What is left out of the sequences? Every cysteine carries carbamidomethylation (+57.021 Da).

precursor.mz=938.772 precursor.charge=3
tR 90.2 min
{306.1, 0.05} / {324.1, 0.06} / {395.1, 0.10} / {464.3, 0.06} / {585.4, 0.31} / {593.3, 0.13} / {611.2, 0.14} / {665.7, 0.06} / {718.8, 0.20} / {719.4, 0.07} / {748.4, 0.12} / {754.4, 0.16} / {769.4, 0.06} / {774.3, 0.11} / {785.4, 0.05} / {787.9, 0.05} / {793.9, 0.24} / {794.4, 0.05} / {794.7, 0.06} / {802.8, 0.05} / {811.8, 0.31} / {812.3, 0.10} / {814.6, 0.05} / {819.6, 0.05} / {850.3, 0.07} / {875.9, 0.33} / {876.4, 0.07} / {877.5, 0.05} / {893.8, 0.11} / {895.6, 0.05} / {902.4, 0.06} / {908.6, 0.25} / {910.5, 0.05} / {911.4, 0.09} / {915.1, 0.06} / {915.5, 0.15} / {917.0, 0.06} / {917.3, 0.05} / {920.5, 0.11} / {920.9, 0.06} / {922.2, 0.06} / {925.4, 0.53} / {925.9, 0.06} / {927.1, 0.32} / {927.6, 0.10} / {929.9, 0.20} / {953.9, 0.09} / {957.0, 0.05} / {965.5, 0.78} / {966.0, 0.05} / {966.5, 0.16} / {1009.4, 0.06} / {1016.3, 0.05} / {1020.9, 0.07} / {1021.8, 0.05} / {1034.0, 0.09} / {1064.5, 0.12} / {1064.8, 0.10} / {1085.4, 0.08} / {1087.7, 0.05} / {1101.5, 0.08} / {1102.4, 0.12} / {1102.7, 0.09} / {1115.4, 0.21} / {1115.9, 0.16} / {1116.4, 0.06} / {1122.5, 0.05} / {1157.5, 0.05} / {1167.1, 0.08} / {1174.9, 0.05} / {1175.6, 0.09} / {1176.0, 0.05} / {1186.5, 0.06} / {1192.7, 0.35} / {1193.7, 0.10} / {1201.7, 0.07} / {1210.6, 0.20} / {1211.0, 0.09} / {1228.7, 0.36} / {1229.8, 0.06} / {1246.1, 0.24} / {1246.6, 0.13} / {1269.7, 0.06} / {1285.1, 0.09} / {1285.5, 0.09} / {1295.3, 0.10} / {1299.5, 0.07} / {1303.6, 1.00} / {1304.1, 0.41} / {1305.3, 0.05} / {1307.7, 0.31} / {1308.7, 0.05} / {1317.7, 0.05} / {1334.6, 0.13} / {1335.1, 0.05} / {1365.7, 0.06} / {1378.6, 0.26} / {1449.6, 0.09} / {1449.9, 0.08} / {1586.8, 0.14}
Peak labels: {"y23++": 1303.6, "y8+": 965.5, "b17++": 925.4, "b22++ or b11+": 1228.7, "y10+": 1192.7, "b16++": 875.9, "y11+": 1307.7, "b15++": 811.8, "y5+": 585.4, "y12+": 1378.6, "y7+": 908.6, "y14++": 793.9, "y22++": 1246.1, "b13++": 718.8, "b20++": 1115.9, "b14++": 754.4, "y24+++": 915.5, "b6+": 611.2, "y14+": 1586.8, "b24++": 1334.6, "b6-H2O+": 593.3, "y9+": 1064.5, "y6+": 748.4, "y19++": 1102.4, "b7+": 774.3, "b4+": 395.1, "y10+ 13C": 1193.7, "b18++": 953.9, "y21++": 1211.0, "y13+": 1449.6, "y10-NH3+": 1175.6, "b19++": 1034.0, "b23++": 1285.1, "y20++": 1167.1, "b8+": 902.4, "b5-H2O+": 464.3, "b3+": 324.1, "b12+": 1365.7, "y11+ 13C": 1308.7, "b9+": 1016.3, "y17++": 957.0}
Candidate: AHDASEYQNVIHAADQVGCYPELVK (confidence 99%)
Modified residues: only the fixed ones; Formula: C122H184N34O41S; Share of listed intensity explained: 62%; Backbone bonds with an ion: 21 of 24; Source protein: Clathrin heavy chain (AB1Y20_005212, A0AB34J4Q6); Location: 532-556; Organism: Prymnesium parvum; Observed mass: 2813.294 Da; Order not fixed by the main ion series: V10-I11, P21-L23

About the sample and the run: Sampled organism(s): Prymnesium parvum. Sample details: strain: 12B1; material: lyophilized cell pellet; extract: tryptic peptides (urea/SDS lysate). The peptides result from digestion with trypsin. These are CID spectra acquired on Orbitrap Fusion. Fragment m/z values are accurate only to about 0.5.